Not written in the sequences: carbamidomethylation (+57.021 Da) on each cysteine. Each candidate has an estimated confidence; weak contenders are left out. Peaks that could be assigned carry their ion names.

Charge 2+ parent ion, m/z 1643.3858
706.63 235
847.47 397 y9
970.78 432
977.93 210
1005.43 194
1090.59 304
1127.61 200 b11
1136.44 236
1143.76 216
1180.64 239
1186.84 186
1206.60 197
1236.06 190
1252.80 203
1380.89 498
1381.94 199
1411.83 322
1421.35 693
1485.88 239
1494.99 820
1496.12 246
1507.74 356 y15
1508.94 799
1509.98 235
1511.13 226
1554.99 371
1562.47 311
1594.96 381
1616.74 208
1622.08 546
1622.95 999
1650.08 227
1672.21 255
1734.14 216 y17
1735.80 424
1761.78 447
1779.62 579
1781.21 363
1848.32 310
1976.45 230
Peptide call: GNQFPEGVNALSPQIIIGAQYIQAAGVAFALK - 0.45; GAVLEERHVFLGQDARDDALVAVTAGHLVAR - 0.10
Precursor neutral mass: 3284.757 Da

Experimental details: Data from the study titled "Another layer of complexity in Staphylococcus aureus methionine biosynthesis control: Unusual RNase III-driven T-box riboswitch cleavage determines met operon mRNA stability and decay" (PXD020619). Organism of origin: Staphylococcus aureus subsp. aureus str. Newman. Experimental condition: strain: Newman; material: cells; medium: chemically defined medium without methionine; treatment: methionine addition after methionine deprivation; dose: 10 mM methionine. The digestion used trypsin. Low-resolution MS/MS; allow 0.5 m/z on fragment masses.